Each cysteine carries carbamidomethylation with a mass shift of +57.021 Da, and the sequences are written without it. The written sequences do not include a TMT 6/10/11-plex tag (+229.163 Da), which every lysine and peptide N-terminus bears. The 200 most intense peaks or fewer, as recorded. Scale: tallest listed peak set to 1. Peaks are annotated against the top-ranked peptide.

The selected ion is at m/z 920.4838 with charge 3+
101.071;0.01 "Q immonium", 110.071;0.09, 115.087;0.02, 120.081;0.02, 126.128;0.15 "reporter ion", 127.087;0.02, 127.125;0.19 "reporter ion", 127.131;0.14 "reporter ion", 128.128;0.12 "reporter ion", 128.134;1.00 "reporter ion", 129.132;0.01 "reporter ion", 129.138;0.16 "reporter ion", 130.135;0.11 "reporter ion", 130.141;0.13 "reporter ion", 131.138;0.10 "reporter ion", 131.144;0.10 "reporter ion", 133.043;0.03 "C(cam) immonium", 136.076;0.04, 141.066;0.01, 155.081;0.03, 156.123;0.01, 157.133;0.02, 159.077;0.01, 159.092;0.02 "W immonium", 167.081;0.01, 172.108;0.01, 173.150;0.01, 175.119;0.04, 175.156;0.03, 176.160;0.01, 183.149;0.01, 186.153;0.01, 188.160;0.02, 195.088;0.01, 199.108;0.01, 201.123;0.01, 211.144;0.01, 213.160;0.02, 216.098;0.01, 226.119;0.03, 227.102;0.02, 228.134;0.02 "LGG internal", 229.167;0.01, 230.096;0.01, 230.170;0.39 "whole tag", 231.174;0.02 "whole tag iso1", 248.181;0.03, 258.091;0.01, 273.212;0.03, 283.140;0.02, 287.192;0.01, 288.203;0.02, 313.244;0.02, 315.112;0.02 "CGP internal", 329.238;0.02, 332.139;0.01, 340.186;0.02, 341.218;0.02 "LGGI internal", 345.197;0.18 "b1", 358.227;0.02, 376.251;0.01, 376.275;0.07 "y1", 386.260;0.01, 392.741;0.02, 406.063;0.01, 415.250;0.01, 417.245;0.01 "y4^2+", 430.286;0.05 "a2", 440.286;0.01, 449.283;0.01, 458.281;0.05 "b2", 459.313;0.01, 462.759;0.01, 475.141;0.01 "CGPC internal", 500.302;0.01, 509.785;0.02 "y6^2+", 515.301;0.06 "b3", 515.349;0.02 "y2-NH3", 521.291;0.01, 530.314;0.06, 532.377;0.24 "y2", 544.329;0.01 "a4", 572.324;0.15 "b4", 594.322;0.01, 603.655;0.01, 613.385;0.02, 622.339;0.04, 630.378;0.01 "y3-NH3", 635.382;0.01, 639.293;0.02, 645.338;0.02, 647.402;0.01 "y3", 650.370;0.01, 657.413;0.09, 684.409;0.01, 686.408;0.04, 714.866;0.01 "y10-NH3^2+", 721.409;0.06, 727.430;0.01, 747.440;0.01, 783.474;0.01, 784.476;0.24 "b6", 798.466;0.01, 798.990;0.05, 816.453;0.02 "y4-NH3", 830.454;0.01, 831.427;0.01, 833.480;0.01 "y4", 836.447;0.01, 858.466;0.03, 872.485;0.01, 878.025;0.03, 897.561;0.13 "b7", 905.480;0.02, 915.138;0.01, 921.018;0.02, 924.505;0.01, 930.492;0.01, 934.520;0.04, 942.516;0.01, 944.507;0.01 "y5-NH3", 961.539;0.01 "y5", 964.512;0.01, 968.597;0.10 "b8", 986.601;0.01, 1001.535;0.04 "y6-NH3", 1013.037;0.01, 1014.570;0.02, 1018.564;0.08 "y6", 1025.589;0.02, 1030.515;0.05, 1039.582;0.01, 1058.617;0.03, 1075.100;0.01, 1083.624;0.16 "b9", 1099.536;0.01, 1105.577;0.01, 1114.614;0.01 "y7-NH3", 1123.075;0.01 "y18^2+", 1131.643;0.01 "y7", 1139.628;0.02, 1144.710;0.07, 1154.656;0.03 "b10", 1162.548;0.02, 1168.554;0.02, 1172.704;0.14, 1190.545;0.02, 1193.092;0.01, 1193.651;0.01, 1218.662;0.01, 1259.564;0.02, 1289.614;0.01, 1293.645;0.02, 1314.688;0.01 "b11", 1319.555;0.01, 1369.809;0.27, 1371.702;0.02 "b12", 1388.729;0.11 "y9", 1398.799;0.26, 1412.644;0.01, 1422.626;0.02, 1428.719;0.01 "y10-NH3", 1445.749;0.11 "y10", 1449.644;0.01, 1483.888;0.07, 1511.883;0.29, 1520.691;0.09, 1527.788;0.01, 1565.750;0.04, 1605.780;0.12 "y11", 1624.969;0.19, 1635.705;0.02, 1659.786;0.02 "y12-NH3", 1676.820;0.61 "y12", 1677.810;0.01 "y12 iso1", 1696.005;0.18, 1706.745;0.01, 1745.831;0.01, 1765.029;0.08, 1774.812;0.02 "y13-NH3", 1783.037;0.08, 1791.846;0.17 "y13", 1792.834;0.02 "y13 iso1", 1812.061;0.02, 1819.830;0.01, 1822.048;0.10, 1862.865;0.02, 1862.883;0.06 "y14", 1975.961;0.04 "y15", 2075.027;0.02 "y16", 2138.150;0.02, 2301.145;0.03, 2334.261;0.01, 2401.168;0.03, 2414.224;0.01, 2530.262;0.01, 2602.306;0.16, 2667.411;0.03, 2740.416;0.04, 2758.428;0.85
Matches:
  DLGGIVLAN[Deamidated]ACGPCIGQWDRK	confident
Calculated monoisotopic mass: 2758.4300 Da
Mass error: -0.2 ppm
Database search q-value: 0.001
Organism: Homo sapiens

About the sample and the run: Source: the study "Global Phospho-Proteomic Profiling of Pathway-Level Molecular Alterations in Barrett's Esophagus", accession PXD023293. Sample species: Homo sapiens. Sample conditions: material: esophageal biopsy; multiplexed: Barrett's esophagus, paired adjacent normal and non-Barrett's control biopsies. Peptides were generated by digestion with trypsin. Measured on Q Exactive HF-X. Peaks come from MaxQuant's processed lists, in which most multiply charged fragments are given as 1+.